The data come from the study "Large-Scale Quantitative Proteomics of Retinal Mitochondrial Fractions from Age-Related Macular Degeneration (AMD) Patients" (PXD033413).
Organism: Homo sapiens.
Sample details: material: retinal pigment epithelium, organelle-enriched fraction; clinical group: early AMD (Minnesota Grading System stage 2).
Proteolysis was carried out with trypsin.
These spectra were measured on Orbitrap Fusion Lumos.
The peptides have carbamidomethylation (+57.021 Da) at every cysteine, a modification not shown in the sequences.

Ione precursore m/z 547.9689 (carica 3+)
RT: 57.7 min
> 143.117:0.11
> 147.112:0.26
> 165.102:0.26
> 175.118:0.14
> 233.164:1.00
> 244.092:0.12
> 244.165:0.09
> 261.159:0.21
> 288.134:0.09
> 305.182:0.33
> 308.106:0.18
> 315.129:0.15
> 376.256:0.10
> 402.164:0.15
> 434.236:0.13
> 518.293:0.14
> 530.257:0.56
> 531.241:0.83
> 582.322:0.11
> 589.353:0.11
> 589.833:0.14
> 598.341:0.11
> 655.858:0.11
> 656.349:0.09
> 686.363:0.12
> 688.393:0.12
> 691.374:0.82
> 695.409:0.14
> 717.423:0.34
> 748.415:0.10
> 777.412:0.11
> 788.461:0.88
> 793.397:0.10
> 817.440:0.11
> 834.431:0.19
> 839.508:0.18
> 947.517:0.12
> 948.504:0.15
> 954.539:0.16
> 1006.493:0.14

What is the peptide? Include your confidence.
FIADQLDHLNVTKK - 99%

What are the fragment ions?
147.112: y_1, 376.256: y_3, 839.508: y_7, 954.539: y_8, 598.341: y_10++, 655.858: y_11++, 691.374: y_12++, 261.159: b_2, 589.833: y_10-NH3++, 233.164: a_2, 315.129: ADQ internal

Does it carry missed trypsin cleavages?
Yes: after K13 (1 in all).